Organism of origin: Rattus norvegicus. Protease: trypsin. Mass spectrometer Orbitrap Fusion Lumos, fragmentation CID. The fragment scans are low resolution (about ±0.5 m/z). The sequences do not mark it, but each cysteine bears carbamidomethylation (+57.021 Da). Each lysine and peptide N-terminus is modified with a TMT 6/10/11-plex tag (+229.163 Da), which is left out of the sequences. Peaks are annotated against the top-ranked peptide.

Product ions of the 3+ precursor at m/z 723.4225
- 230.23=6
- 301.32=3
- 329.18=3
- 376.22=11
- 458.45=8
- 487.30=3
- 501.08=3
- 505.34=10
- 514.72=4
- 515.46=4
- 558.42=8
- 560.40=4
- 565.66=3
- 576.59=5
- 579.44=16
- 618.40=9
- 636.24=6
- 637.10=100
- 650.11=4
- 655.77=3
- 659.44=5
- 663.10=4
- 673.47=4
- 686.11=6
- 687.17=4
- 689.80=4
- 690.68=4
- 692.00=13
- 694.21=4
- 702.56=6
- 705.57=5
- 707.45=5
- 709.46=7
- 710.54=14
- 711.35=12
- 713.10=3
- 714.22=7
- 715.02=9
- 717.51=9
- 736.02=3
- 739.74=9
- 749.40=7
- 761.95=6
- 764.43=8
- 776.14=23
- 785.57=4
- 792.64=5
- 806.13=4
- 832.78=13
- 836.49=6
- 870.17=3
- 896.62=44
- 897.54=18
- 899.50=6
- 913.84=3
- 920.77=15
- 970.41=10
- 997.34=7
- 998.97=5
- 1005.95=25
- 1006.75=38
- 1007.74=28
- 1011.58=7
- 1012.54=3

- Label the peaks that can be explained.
  301.32 is a1+, 329.18 is b1+, 376.22 is y1+, 458.45 is b4++, 487.30 is y2-H2O+, 505.34 is y2+, 558.42 is b3+, 579.44 is b6++, 618.40 is y3+, 637.10 is b7++, 710.54 is b8++, 717.51 is p-H2O+++, 749.40 is y4+, 776.14 is b9++, 806.13 is y9++, 832.78 is b10++, 870.17 is y10++, 896.62 is y5+, 897.54 is y5+ iso1, 920.77 is y11++, 1011.58 is y6+, 1012.54 is y6+ iso1

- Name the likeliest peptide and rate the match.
  - VTQKLEDFMIEK, probability 99%

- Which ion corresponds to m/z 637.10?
  At m/z 637.10 the ion is b7++, which denotes the first 7 residues (VTQKLED), charge 2+.

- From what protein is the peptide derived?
  Cytochrome P450 2A1 (Cyp2a1, P11711), residues 239 to 250; it is shared, with other genes numbering 1.

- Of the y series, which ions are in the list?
  y1, y2, y3, y4, y5, y6, y9, y10 and y11.